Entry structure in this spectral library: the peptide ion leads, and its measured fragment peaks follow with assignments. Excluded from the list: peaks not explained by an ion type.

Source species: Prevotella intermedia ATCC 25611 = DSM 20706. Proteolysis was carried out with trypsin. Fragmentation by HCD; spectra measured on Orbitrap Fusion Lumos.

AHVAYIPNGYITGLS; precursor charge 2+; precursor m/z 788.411
```text
136.075, 440 imm(Y)
143.118, 136 int VA-CO
159.076, 89 int TG
171.112, 133 int VA
209.103, 251 b(2)
219.133, 190 y(2)
254.150, 61 int ITG-H2O
258.144, 59 y(3)-H2O
269.124, 100 int PNG
272.160, 233 int ITG
308.171, 250 b(3)
359.192, 62 y(4)-H2O
377.202, 131 y(4)
379.209, 236 b(4)
432.189, 151 int PNGY
462.240, 167 b(9) 2+
514.274, 87 a(5)
542.272, 594 b(5)
543.768, 63 b(10) 2+
545.271, 111 int PNGYI
627.360, 137 a(6)
655.356, 1000 b(6)
903.461, 70 y(9)-H2O
921.467, 121 y(9)
923.473, 443 b(9)
1058.540, 85 a(10)
1069.500, 65 b(10)-NH3
1086.535, 467 b(10)
1199.612, 103 b(11)
1357.689, 131 b(13)
```
Chance of being right: 0.99

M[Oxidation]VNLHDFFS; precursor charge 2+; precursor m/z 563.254
```text
86.096, 222 imm(L/I)
106.049, 158 y(1)
110.071, 86 imm(H)
120.080, 1000 imm(F)
183.112, 110 b(2)-CH4SO
200.139, 568 int NL-CO
219.116, 397 a(2)
228.134, 76 int NL
235.107, 71 y(2)-H2O
247.111, 111 b(2)
253.093, 80 int HD
253.118, 178 y(2)
363.665, 257 b(6) 2+
480.220, 125 int NLHD
662.325, 85 b(6)-CH4SO
726.324, 277 b(6)
809.393, 64 b(7)-CH4SO
845.395, 109 a(7)
873.392, 364 b(7)
```
Chance of being right: 0.98

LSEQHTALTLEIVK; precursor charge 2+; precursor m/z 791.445
```text
102.054, 143 imm(E)
110.071, 214 imm(H)
129.102, 1000 y(1)-H2O
130.086, 223 y(1)-NH3
147.112, 619 y(1)
201.123, 176 b(2)
246.181, 667 y(2)
312.155, 146 b(3)-H2O
359.264, 256 y(3)
562.836, 343 y(10) 2+
567.286, 186 a(5)
595.283, 143 b(5)
612.316, 193 b(11) 2+
682.381, 174 y(12)-H2O 2+
696.330, 229 b(6)
702.439, 159 y(6)
767.364, 252 b(7)
782.436, 227 precursor-H2O 2+
880.454, 320 b(8)
886.558, 496 y(8)
963.488, 263 b(9)-H2O
987.607, 513 y(9)
1124.663, 435 y(10)
1223.620, 685 b(11)
1336.703, 149 b(12)
1337.697, 193 b(12) iso1
```
Chance of being right: 0.99